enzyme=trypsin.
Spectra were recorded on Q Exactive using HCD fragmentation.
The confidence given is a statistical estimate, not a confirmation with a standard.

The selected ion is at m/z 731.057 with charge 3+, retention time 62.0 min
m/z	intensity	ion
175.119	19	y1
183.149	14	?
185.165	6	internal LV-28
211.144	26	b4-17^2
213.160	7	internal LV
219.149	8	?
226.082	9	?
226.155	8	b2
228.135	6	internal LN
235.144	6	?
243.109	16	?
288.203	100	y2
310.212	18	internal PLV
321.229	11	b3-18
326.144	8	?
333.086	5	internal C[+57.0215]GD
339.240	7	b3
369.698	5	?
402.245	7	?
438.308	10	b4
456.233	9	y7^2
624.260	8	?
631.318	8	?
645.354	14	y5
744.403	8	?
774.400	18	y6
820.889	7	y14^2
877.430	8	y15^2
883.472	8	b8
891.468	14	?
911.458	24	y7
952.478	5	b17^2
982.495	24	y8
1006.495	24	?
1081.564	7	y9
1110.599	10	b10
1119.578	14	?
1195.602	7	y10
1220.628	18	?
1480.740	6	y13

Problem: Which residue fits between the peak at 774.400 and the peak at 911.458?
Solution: Difference 137.058, in line with histidine (H) (residue mass 137.059).

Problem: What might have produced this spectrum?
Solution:
  KPLVLC[+57.0215]GDLNVAHEEIDLR | 99%

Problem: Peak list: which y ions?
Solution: y1, y2, y5, y6, y7, y8, y9, y10, y13, y14 and y15.

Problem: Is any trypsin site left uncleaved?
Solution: Count: 0.